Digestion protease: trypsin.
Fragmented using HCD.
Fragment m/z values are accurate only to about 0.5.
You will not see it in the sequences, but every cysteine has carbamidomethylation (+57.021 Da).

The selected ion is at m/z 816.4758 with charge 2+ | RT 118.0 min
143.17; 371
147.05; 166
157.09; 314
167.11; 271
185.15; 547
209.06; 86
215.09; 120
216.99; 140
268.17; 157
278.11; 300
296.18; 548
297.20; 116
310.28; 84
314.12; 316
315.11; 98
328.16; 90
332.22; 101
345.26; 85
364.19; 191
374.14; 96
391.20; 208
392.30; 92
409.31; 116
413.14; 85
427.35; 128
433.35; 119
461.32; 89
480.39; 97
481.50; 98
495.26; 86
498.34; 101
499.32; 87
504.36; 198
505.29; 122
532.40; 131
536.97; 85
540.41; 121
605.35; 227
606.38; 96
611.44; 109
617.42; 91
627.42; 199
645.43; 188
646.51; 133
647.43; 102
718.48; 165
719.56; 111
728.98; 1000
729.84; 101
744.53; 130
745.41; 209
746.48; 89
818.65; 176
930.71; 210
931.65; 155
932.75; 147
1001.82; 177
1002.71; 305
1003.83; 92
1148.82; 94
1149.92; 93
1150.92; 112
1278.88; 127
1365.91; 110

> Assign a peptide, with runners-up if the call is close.
GLPSEFALVLTLLMK
Estimated probability: 99%

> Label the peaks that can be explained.
143.17: a2; 278.11: y2; 605.35: y5; 930.71: y8; 391.20: y3; 504.36: y4; 147.05: y1; 718.48: y6; 268.17: b3; 931.65: y8+i; 409.31: y7²⁺; 606.38: y5+i; 1148.82: y10

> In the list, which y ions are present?
y1, y2, y3, y4, y5, y6, y7, y8 and y10.